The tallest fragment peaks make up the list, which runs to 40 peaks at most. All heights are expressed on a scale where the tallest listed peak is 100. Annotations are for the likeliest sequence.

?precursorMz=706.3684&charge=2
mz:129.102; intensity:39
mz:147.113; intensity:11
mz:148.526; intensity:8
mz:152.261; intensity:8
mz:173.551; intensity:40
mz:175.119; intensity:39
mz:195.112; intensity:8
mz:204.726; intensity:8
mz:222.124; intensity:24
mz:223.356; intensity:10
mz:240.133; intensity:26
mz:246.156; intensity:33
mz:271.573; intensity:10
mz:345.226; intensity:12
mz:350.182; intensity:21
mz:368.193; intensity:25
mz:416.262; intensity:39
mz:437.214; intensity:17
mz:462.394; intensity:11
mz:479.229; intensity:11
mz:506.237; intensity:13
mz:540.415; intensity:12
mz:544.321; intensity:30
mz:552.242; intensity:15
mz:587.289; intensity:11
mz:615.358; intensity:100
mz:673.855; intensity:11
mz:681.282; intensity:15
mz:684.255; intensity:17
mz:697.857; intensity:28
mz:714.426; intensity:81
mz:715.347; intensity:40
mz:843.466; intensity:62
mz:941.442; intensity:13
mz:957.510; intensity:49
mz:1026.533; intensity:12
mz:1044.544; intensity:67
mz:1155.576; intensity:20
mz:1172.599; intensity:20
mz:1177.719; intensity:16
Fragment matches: {"175.119": "y_1 +R", "246.156": "y_2 +A", "345.226": "y_3 +V", "416.262": "y_4 +A", "544.321": "y_5 +Q", "615.358": "y_6 +A", "714.426": "y_7 +V", "843.466": "y_8 +E", "957.510": "y_9 +N", "1044.544": "y_10 +S", "1172.599": "y_11 +Q", "240.133": "b_2 +[-17.0265]-QK", "368.193": "b_3 +Q", "1026.533": "y_10-H2O", "1155.576": "y_11-NH3", "222.124": "b_2-H2O", "350.182": "b_3-H2O", "437.214": "b_4-H2O", "552.242": "b_5-NH3", "681.282": "b_6-NH3", "697.857": "prec-NH3++"}
Candidates: {"[-17.0265]-QKQSNEVAQAVAR": "99%"}
Mods: cyclisation to pyroglutamate on the N-terminus
Formula: C58H98N20O21
Theoretical neutral mass: 1410.7215 Da
Mass error: +0.5 ppm
Share of listed intensity explained: 71%
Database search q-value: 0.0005
Precursor neutral mass: 1410.722 Da

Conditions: The protease used was trypsin. MS/MS acquired on Orbitrap Fusion.